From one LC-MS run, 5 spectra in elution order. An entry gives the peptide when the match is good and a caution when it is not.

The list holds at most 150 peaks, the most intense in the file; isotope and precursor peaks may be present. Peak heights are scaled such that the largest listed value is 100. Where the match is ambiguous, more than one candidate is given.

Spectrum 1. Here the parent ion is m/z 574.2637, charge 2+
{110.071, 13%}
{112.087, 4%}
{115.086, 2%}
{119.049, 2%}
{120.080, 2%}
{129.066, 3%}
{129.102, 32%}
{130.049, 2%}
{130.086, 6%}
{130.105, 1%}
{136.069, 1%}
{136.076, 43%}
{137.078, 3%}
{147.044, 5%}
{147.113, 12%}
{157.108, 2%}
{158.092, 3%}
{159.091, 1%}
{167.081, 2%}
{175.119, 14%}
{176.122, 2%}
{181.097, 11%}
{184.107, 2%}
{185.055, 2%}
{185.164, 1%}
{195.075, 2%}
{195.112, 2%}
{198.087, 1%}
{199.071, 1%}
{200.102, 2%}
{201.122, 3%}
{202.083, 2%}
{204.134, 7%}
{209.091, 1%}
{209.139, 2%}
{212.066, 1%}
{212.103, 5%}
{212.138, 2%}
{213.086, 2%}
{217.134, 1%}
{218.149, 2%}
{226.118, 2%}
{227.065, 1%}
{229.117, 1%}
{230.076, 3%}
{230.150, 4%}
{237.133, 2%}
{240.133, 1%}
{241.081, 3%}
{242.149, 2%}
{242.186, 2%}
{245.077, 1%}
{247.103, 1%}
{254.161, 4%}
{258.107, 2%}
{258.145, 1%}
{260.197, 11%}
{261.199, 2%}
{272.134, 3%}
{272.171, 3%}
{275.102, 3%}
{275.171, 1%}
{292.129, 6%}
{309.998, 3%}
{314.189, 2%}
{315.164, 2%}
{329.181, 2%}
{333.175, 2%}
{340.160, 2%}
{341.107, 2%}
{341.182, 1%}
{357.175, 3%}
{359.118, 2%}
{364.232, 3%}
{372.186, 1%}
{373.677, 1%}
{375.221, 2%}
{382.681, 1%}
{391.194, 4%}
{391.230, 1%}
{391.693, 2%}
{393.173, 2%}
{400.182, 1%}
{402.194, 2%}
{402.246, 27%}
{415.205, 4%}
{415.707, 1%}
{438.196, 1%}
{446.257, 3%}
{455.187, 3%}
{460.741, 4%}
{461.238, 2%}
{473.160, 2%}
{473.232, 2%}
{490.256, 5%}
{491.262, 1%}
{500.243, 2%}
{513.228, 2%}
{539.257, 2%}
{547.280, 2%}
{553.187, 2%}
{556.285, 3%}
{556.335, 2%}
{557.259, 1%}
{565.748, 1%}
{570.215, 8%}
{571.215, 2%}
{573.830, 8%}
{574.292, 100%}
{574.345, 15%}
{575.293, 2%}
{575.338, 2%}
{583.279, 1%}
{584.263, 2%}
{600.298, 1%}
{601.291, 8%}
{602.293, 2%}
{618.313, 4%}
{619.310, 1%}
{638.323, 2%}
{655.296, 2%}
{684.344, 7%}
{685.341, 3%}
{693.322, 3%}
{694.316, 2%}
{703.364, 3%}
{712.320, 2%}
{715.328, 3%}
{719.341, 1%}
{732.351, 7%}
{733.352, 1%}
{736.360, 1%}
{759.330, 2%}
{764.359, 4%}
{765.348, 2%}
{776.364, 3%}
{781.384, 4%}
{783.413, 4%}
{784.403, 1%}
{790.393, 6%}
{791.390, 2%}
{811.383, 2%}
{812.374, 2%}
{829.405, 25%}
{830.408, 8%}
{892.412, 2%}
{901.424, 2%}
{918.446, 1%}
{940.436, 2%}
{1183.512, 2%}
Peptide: DNQSEQLEGK (0.90)
Monoisotopic mass: 1146.5153 Da
Mass error: -2.1 ppm
Matched intensity: 14%
Bond coverage: 7 of 9
Neutral mass: 1146.513 Da
Residues the ladder does not order: D1-N2, E5-Q6
Fragment assignments:
y1-H2O: 129.102
y1: 147.113
y2: 204.134
y1-NH3: 130.086
y7: 790.393
y6: 703.364
y4: 446.257
b2: 230.076
b3-NH3: 341.107
y3-H2O: 315.164
y7 isotope: 791.390
y3: 333.175
a2: 202.083
y8-NH3: 901.424
y8: 918.446
b2-H2O: 212.066
prec-NH3++: 565.748
y1-H2O isotope: 130.105

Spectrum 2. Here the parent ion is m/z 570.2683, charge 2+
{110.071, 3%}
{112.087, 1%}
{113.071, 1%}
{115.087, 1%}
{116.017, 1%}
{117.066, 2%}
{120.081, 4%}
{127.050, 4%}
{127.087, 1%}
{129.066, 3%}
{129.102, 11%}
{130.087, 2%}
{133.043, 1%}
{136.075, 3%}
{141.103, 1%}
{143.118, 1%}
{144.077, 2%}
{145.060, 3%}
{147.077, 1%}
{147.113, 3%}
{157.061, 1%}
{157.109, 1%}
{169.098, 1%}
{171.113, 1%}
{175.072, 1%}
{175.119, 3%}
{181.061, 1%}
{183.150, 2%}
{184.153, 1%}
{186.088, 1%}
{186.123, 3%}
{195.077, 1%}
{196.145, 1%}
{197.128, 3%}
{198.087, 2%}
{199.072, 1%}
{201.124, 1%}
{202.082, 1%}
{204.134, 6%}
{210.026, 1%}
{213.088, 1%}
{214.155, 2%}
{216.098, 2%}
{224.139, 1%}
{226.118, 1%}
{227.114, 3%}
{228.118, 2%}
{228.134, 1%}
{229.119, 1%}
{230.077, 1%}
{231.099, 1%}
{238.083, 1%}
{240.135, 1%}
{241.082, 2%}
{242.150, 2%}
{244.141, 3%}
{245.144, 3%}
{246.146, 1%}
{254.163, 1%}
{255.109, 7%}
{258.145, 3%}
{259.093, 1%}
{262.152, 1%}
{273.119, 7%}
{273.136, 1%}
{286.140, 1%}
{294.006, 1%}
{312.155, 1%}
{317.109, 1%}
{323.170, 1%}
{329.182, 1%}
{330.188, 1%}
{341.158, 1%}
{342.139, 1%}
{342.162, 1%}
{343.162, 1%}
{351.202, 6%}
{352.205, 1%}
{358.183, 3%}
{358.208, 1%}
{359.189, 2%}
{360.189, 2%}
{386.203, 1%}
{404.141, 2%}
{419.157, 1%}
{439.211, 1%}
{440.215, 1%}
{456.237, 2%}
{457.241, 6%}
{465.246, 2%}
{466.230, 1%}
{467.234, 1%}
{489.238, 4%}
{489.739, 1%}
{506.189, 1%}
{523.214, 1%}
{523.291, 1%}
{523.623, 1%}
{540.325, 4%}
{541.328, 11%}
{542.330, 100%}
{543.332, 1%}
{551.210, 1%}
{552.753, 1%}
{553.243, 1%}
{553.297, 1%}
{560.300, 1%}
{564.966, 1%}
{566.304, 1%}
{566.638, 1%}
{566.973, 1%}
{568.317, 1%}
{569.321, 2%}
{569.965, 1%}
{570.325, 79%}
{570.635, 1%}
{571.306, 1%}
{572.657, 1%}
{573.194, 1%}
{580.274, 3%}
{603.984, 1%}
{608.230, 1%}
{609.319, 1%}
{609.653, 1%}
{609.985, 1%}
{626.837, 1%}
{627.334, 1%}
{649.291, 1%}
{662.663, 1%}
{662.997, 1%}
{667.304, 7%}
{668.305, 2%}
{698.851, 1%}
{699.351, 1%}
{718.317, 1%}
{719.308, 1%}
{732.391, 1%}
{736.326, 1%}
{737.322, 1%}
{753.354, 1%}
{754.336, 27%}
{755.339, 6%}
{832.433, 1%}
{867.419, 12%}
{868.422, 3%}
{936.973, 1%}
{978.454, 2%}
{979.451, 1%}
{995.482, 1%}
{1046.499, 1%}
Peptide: GSQISSNN(+0.98)FGK (0.60); GSQISSN(+0.98)NFGK (0.35)
Too few site-determining ions to place the modification firmly.
Neutral mass: 1138.522 Da
Fragment assignments under the best match:
y7: 754.336
y8: 867.419
y1-H2O: 129.102
b3-H2O: 255.109
y6: 667.304
b3: 273.119
y3: 351.202
y2: 204.134
y7 isotope: 755.339
b2-H2O: 127.050
imm(F): 120.081
y9-H2O++: 489.238
b2: 145.060
y8 isotope: 868.422
y1: 147.113
y5: 580.274
y2-H2O: 186.123
internal SSNN(+0.98): 404.141
y9-NH3: 978.454
a2: 117.066
y6 isotope: 668.305
y1-NH3: 130.087
y4: 466.230
y7-H2O: 736.326
y9-H2O++ isotope: 489.739
internal SNN(+0.98): 317.109
y9-NH3 isotope: 979.451
y3 isotope: 352.205
y6-H2O: 649.291
b4: 386.203
y4 isotope: 467.234
internal SQI: 329.182
y9: 995.482
a4: 358.208

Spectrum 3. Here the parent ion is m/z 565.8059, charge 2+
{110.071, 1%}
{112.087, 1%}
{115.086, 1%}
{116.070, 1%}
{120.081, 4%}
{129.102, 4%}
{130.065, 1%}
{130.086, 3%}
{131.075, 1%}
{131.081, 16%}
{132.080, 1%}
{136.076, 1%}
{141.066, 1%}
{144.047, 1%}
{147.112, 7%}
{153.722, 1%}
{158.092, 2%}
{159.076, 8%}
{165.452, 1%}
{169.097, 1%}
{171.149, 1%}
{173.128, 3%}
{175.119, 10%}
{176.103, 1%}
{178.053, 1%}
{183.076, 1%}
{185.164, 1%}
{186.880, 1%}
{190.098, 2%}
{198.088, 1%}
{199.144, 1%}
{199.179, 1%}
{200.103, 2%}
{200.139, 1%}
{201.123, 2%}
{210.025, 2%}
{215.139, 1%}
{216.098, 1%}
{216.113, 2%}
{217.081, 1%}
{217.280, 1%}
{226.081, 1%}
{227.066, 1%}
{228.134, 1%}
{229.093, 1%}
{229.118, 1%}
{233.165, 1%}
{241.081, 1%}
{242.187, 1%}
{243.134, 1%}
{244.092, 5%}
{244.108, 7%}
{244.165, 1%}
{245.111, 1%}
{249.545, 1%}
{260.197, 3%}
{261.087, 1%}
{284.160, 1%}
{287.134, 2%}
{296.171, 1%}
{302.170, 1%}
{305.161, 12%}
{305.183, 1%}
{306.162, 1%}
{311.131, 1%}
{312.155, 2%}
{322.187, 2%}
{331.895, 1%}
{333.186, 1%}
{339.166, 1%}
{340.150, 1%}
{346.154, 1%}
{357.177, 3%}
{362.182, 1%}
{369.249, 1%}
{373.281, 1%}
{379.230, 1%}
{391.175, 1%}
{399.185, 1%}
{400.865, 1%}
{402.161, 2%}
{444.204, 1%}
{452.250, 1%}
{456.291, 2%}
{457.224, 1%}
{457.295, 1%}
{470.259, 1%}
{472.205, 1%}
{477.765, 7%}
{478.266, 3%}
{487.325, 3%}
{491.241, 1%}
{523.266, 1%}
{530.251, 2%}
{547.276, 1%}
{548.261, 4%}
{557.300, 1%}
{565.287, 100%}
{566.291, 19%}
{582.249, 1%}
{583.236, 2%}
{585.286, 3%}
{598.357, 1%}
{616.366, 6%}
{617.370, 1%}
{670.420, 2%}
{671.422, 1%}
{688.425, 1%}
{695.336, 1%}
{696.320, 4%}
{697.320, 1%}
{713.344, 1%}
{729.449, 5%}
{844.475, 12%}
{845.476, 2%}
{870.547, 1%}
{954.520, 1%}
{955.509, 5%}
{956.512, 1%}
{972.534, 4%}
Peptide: SAQDIENLIK (0.99)
Monoisotopic mass: 1129.5979 Da
Mass error: -0.6 ppm
Matched intensity: 34%
Bond coverage: 8 of 9
Neutral mass: 1129.597 Da
Residues the ladder does not order: S1-A2
Fragment assignments:
a2: 131.081
y7: 844.475
b2: 159.076
y1: 147.112
y8-H2O++: 477.765
y5: 616.366
y8-NH3: 955.509
internal QD: 244.092
y6: 729.449
y1-H2O: 129.102
y8: 972.534
internal QDI: 357.177
y4: 487.325
y2: 260.197
y8-H2O++ isotope: 478.266
y1-NH3: 130.086
internal DI-CO: 201.123
y7 isotope: 845.476
b3: 287.134
b4: 402.161
internal AQ: 200.103
y8-NH3 isotope: 956.512
internal IE-CO: 215.139
internal NL: 228.134
internal IENL: 470.259
internal IE: 243.134
y5-H2O: 598.357
y5 isotope: 617.370
internal DIEN: 472.205
y3: 373.281
internal QD-CO: 216.098
y2-H2O: 242.187
internal DI: 229.118
y8-H2O: 954.520
b2-H2O: 141.066
internal NL-CO: 200.139

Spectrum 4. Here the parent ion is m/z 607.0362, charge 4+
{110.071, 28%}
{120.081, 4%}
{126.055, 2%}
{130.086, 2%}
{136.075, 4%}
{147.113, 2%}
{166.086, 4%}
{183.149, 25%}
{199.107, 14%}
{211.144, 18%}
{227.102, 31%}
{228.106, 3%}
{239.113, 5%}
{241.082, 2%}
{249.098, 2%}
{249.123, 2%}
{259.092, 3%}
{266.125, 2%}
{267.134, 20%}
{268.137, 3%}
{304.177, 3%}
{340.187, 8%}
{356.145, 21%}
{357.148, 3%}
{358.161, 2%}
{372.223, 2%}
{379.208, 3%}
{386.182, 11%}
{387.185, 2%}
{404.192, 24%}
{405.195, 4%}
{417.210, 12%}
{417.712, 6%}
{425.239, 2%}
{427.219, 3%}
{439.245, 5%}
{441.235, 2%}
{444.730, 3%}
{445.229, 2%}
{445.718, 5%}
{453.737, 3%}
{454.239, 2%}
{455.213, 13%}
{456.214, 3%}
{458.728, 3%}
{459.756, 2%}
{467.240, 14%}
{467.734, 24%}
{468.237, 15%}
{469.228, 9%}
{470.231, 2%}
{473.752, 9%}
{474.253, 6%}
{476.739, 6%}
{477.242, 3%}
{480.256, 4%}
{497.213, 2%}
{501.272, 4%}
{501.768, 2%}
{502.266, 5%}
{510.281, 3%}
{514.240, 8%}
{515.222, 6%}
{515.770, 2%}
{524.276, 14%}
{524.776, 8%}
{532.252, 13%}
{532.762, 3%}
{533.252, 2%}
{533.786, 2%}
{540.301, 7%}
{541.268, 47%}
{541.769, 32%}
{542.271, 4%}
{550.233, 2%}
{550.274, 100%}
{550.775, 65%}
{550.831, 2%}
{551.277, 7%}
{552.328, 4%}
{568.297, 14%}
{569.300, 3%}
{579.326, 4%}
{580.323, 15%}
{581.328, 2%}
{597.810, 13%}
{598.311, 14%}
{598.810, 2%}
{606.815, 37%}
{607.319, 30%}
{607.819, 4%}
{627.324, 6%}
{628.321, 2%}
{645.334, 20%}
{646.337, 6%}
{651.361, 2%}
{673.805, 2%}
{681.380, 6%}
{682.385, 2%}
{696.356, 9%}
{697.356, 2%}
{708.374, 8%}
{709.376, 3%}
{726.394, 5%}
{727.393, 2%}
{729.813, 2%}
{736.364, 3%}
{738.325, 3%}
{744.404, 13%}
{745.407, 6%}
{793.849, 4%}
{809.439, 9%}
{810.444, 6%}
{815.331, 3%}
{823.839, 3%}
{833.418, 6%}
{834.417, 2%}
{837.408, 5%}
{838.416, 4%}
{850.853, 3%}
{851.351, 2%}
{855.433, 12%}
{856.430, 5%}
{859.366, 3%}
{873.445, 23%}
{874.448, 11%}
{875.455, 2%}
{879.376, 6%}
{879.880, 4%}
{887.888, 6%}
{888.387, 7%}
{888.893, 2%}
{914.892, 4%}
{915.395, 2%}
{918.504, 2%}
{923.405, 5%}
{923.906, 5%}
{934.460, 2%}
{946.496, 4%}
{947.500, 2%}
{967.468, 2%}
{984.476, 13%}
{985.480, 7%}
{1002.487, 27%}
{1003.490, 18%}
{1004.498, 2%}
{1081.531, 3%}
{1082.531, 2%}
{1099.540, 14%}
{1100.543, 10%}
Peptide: RFYLAGNQEQEFLQYQPQK and a calcium ion in place of two protons (+37.947 Da), position not fixed by the fragments (0.40)
Neutral mass: 2424.116 Da
Fragment assignments:
b4: 580.323
b3: 467.240
y14++ isotope: 888.387
y14++: 887.888
y14-NH3++: 879.376
y15++ isotope: 923.906
y15++: 923.405
a3: 439.245
a4: 552.328
imm(Y): 136.075
imm(F): 120.081
y14-NH3++ isotope: 879.880
y15-NH3++: 914.892
y12-NH3++: 793.849
y11++: 738.325
b2: 304.177
b4 isotope: 581.328
b5: 651.361
y11-NH3++: 729.813
y3: 372.223
y1: 147.113
y15-NH3++ isotope: 915.395
y10++: 673.805
y14++ 2nd isotope: 888.893
y1-NH3: 130.086

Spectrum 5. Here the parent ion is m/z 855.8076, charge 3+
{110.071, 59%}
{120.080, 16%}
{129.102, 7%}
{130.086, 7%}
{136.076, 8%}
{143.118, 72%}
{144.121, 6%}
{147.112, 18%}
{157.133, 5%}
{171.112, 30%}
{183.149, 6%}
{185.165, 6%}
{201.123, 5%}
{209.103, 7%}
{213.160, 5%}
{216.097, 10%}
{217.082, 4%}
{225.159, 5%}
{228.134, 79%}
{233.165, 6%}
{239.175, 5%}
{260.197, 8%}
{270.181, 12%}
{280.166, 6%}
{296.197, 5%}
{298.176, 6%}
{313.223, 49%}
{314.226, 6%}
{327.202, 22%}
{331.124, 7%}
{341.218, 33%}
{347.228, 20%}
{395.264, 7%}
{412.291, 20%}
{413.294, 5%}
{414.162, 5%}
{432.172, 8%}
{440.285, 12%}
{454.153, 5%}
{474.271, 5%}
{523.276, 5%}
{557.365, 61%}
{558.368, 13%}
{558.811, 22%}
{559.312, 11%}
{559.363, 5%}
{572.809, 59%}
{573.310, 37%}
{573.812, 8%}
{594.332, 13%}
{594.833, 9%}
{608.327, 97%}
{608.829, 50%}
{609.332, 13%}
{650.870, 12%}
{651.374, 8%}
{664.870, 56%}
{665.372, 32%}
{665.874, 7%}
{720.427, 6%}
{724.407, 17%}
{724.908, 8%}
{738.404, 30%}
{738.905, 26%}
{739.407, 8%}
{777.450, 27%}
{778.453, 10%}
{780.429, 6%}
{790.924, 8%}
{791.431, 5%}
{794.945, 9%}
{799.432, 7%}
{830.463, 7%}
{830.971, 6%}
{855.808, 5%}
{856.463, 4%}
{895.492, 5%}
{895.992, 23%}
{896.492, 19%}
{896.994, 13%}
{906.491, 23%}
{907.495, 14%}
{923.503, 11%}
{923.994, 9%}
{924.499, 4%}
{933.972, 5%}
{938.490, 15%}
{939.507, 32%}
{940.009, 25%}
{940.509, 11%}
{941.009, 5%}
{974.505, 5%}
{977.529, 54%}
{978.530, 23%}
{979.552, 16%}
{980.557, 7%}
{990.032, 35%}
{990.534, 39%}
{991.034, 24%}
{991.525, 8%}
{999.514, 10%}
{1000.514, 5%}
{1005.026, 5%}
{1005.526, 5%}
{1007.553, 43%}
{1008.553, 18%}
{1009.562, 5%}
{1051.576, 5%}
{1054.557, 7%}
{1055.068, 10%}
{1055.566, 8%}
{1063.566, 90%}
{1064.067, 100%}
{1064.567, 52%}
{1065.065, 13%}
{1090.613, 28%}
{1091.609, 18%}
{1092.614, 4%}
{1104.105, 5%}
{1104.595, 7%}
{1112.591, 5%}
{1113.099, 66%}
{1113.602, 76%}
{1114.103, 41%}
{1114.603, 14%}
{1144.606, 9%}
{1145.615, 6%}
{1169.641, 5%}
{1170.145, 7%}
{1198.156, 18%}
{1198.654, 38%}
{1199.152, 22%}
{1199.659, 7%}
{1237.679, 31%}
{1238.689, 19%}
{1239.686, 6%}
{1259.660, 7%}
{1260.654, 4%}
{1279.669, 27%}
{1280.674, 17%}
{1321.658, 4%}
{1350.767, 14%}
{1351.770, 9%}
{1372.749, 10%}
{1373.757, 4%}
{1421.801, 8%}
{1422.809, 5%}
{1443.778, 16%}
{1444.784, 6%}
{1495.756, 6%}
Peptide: no confident match
Neutral mass: 2564.401 Da

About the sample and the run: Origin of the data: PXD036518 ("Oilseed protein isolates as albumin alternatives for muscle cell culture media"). Conditions of this sample: organism: Glycine max; material: soybean protein isolate; extract: alkaline extraction, acid precipitation, soluble at pH 7.2, ultrafiltration 3 kDa. Proteins were digested with trypsin. Data were collected with HCD fragmentation on Orbitrap Exploris 480.